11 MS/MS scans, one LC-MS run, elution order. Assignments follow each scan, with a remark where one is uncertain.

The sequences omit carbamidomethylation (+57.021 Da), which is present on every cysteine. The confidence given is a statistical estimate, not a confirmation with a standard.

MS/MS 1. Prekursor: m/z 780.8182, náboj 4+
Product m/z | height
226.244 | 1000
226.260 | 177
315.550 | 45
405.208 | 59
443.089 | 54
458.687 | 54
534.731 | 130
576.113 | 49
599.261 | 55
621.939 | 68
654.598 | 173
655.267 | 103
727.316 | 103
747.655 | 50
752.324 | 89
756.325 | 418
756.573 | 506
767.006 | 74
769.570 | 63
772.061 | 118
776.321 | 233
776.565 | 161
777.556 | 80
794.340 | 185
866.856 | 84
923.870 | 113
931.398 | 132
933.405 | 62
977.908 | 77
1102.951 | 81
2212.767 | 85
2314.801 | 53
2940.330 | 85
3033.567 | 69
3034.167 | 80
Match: RNYSGTDHHGAAADYDDQTETKS(+79.97)DNGSK (0.60); alternatively RNYSGTDHHGAAADYDDQTET(+79.97)KSDNGSK (0.25); alternatively another sequence or form (0.15)
These differ only in where the modification sits.
Peak assignments (top candidate):
  405.208 y4
  458.687 y8 2+
  534.731 b9 2+
  727.316 b14 2+
  756.325 prec-H3PO4 4+
  756.573 prec-H3PO4 4+ isotope
  776.321 y21 3+
  776.565 prec-NH3 4+
  794.340 b7
  923.870 b17 2+
  931.398 b8
  977.908 y19-H3PO4 2+
  1102.951 b20 2+

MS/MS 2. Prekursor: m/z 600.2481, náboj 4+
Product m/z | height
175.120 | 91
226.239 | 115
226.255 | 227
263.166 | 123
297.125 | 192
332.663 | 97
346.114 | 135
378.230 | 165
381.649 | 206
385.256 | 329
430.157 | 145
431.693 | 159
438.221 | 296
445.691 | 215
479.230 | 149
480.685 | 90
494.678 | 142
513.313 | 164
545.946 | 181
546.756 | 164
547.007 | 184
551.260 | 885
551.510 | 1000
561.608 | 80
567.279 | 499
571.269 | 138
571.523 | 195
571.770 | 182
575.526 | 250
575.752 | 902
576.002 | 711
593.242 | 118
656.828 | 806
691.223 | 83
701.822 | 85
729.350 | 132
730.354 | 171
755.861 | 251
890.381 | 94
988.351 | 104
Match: RHDS(+79.97)DVS(+79.97)EPESEDNKQPLR (0.90)
PTMs: phosphorylation on S4 and phosphorylation on S7; Mass error: -0.1 ppm
Peak assignments:
  175.120 y1
  297.125 b5-H3PO4 2+
  346.114 b5 2+
  378.230 y6 2+
  385.256 y3
  430.157 b7-H3PO4 2+
  438.221 y11 3+
  494.678 b8-H3PO4 2+
  513.313 y4
  575.752 prec-H3PO4 4+
  576.002 prec-H3PO4 4+ isotope
  593.242 b5-H3PO4
  656.828 y11 2+
  691.223 b5
  755.861 y13-H3PO4 2+
  988.351 b8-H3PO4

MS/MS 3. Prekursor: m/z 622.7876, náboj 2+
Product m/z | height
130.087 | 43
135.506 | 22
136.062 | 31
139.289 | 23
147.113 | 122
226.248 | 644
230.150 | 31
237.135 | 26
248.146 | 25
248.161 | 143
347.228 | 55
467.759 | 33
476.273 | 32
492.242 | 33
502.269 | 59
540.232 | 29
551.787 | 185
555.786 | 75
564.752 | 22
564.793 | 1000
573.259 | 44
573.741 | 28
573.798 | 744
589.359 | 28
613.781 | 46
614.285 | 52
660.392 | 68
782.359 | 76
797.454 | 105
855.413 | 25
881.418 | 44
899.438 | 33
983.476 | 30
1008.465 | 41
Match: (+42.01)-TS(+79.97)HHAIEVTK (0.85); alternatively (+42.01)-T(+79.97)SHHAIEVTK (0.15)
These differ only in where the modification sits.
PTMs: acetylation on the N-terminus and phosphorylation on S2; Mass error: +0.7 ppm
Peak assignments (top candidate):
  130.087 y1-NH3
  147.113 y1
  230.150 y2-H2O
  248.161 y2
  347.228 y3
  467.759 y8 2+
  476.273 y4
  502.269 y9-H3PO4 2+
  573.798 prec-H3PO4 2+
  589.359 y5
  613.781 prec-H2O 2+
  614.285 prec-H2O 2+ isotope
  660.392 y6
  797.454 y7
  899.438 b8-H3PO4

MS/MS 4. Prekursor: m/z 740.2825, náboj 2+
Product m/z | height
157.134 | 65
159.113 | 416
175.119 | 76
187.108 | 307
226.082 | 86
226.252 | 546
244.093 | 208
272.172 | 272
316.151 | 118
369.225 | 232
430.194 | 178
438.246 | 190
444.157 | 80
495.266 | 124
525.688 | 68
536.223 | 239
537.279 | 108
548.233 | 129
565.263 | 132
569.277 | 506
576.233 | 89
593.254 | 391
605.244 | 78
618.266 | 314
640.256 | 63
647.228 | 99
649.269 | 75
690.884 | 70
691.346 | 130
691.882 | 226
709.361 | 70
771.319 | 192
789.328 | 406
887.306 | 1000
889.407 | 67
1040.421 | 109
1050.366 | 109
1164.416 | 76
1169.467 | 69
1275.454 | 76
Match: SVENYPSS(+79.97)PS(+79.97)PR (0.98)
PTMs: phosphorylation on S8 and phosphorylation on S10; Mass error: +1.6 ppm
Peak assignments:
  159.113 a2
  175.119 y1
  187.108 b2
  226.082 int EN-H2O
  244.093 int EN
  272.172 y2
  316.151 b3
  430.194 b4
  438.246 y4-H3PO4
  444.157 y7 2+
  525.688 y8 2+
  536.223 y4
  565.263 a5
  576.233 b5-NH3
  593.254 b5
  605.244 y5-H3PO4
  647.228 y10 2+
  789.328 y7-H3PO4
  887.306 y7
  1050.366 y8
  1164.416 y9
  1275.454 y10-H2O

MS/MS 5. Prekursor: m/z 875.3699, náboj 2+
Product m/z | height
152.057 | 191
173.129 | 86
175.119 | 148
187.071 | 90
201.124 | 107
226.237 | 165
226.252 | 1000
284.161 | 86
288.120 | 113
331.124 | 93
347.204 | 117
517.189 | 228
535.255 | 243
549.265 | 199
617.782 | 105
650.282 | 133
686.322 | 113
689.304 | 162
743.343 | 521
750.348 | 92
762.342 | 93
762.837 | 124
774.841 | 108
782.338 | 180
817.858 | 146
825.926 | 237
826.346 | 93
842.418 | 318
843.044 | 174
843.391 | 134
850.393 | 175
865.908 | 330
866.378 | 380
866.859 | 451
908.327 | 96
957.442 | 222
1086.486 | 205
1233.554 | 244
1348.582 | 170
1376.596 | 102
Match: DATNDFEDVGHSDTAR (0.99)
PTMs: none; Mass error: +0.8 ppm
Peak assignments:
  175.119 y1
  187.071 b2
  288.120 b3
  331.124 int TND
  347.204 y3
  517.189 b5
  549.265 y5
  686.322 y6
  743.343 y7
  782.338 y14 2+
  817.858 y15 2+
  842.418 y8
  866.859 prec-NH3 2+
  908.327 b8
  957.442 y9
  1086.486 y10
  1233.554 y11
  1348.582 y12

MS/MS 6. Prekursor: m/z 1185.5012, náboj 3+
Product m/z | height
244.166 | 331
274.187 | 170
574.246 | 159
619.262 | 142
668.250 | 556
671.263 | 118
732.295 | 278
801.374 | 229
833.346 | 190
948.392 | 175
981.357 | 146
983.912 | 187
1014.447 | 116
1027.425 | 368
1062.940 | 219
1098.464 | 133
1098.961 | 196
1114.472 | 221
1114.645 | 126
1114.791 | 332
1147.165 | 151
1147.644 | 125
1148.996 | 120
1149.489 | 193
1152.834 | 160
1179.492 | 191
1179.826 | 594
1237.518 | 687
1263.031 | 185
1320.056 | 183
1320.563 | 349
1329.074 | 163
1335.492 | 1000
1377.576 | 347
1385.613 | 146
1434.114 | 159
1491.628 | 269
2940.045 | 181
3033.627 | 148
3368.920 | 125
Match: VDSSGQNLDNNNTAASATETTKPPCPDDDQS(+79.97)PK (0.99)
PTMs: phosphorylation on S31; Mass error: +0.8 ppm
Peak assignments:
  244.166 y2
  574.246 b6
  619.262 y11-H3PO4 2+
  668.250 y11 2+
  671.263 b7-NH3
  732.295 y12 2+
  801.374 b8
  833.346 y14 2+
  948.392 y16 2+
  981.357 y8
  983.912 y17 2+
  1027.425 y18 2+
  1062.940 y19 2+
  1098.464 y20 2+
  1098.961 y20 2+ isotope
  1148.996 y21 2+
  1149.489 y21 2+ isotope
  1152.834 prec-H3PO4 3+
  1179.492 prec-H2O 3+
  1179.826 prec-NH3 3+
  1237.518 y11-H3PO4
  1263.031 y23 2+
  1320.056 y24 2+
  1320.563 y24 2+ isotope
  1335.492 y11
  1377.576 y25 2+
  1434.114 y26 2+

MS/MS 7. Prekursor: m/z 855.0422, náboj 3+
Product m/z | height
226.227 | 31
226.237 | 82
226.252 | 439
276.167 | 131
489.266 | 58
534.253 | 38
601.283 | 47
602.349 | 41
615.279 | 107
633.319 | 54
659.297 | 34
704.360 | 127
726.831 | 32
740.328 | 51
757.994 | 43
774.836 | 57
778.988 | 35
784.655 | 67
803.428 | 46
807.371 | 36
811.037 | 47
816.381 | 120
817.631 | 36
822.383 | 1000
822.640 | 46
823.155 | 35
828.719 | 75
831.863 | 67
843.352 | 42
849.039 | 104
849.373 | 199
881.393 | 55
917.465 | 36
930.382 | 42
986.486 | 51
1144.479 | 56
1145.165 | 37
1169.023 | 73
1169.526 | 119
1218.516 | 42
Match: KGSEEERFEHSYS(+79.97)NVAVEETR (0.95)
PTMs: phosphorylation on S13; Mass error: +0.9 ppm
Peak assignments:
  276.167 y2
  534.253 y4
  615.279 b10 2+
  633.319 y5
  704.360 y6
  740.328 b12 2+
  774.836 b13-H3PO4 2+
  803.428 y7
  816.381 b7
  822.383 prec-H3PO4 3+
  831.863 b14-H3PO4 2+
  849.039 prec-H2O 3+
  849.373 prec-NH3 3+
  881.393 b15-H3PO4 2+
  917.465 y8
  930.382 b15 2+
  986.486 y9-H3PO4
  1144.479 b19 2+
  1169.023 y20-H3PO4 2+
  1169.526 y20-H3PO4 2+ isotope

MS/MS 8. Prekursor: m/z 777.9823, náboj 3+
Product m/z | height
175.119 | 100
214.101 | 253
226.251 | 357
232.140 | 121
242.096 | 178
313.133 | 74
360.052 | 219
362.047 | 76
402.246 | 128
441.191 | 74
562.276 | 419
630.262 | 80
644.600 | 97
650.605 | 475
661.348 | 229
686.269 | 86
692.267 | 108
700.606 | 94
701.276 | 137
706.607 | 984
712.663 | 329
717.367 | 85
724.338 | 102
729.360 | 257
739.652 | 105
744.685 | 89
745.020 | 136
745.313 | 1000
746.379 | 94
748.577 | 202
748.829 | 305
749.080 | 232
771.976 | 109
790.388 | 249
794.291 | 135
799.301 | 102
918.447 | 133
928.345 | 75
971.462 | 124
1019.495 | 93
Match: RSEWSVPEHS(+79.97)GS(+79.97)IEETGER (0.55); alternatively another sequence or form (0.45)
Peak assignments:
  175.119 y1
  701.276 b12-H3PO4 2+
  745.313 prec-H3PO4 3+
  771.976 prec-H2O 3+
  794.291 y13 2+
  971.462 b8

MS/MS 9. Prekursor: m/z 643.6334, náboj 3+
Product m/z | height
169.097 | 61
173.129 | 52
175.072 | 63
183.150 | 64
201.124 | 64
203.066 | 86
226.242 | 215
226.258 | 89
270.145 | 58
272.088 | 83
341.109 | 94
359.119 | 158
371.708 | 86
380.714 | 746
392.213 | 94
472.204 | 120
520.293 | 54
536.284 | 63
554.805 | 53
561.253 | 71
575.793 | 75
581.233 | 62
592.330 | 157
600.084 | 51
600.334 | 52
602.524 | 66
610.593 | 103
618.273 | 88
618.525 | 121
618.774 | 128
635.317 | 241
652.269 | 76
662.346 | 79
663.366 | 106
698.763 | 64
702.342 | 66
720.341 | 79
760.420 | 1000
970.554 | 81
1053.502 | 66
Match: DSSSIAGSSS(+79.97)PIPATVSTGK (0.90)
PTMs: phosphorylation on S10; Mass error: +0.4 ppm
Peak assignments:
  169.097 int PA
  173.129 int SI-CO
  175.072 a2
  201.124 int SI
  203.066 b2
  270.145 int PAT
  272.088 b3-H2O
  359.119 b4-H2O
  371.708 y8-H2O 2+
  380.714 y8 2+
  392.213 y4
  472.204 b5-H2O
  520.293 y11-H3PO4 2+
  561.253 b6
  592.330 y6
  618.273 b7
  663.366 y7
  720.341 y15 2+
  760.420 y8
  970.554 y10

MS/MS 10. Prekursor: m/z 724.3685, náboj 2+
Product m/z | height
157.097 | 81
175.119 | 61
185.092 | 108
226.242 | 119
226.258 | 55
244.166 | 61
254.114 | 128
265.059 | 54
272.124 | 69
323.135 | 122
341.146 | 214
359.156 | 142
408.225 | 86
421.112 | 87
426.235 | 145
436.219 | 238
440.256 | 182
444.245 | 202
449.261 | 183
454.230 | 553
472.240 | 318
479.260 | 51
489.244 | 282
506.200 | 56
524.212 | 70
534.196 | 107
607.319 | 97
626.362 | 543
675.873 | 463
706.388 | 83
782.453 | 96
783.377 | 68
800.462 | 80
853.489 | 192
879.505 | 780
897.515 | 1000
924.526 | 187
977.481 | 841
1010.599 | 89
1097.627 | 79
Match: VSS(+79.97)GLAGAVPPSLGR (0.50); alternatively VS(+79.97)SGLAGAVPPSLGR (0.40)
These differ only in where the modification sits.
Peak assignments (top candidate):
  175.119 y1
  426.235 b5-H3PO4
  506.200 b5-H2O
  524.212 b5
  626.362 y6
  853.489 y9
  924.526 y10

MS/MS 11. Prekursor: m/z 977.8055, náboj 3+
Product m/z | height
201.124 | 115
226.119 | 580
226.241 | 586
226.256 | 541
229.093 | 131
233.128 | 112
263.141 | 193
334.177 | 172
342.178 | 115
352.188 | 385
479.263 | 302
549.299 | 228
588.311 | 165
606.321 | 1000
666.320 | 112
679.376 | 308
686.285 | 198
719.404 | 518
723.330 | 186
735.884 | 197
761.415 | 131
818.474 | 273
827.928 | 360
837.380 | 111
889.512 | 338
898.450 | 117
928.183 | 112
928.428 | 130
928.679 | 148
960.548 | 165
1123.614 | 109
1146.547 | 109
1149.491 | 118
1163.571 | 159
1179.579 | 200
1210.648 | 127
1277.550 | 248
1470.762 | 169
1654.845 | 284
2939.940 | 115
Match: NNLS(+79.97)PSASQGIGAPSPYSYAAVLGSSLSR (0.80); alternatively NNLSPS(+79.97)ASQGIGAPSPYSYAAVLGSSLSR (0.10); alternatively NNLSPSAS(+79.97)QGIGAPSPYSYAAVLGSSLSR (0.05)
These differ only in where the modification sits.
Peak assignments (top candidate):
  201.124 int SL
  226.119 int GAP
  229.093 b2
  342.178 b3
  549.299 y5
  588.311 y6-H2O
  606.321 y6
  666.320 b7-H3PO4
  719.404 y7
  735.884 y14 2+
  818.474 y8
  827.928 y16 2+
  889.512 y9
  960.548 y10
  1123.614 y11
  1149.491 b11
  1179.579 b13-H3PO4
  1210.648 y12
  1277.550 b13
  1470.762 y14
  1654.845 y16

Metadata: Organism: Arabidopsis thaliana. The study tracks how the Arabidopsis phosphoproteome responds to abscisic acid over time in shoots and roots. Two-week-old wild-type Col-0 seedlings were treated with 50 µM ABA for 0, 15, 30 and 90 min, with three independent biological replicates per condition. Phosphopeptides enriched by HAMMOC (hydroxy acid-modified metal oxide chromatography); label-free quantification by data-dependent acquisition on a Q Exactive. Sample details: strain: Col-0; genotype: wild type; material: root; treatment: abscisic acid (ABA); dose: 50 µM; time: 0 min; extract: phosphopeptide enrichment (HAMMOC). Digestion enzyme: trypsin. MS instrument: Q Exactive | fragmentation: HCD.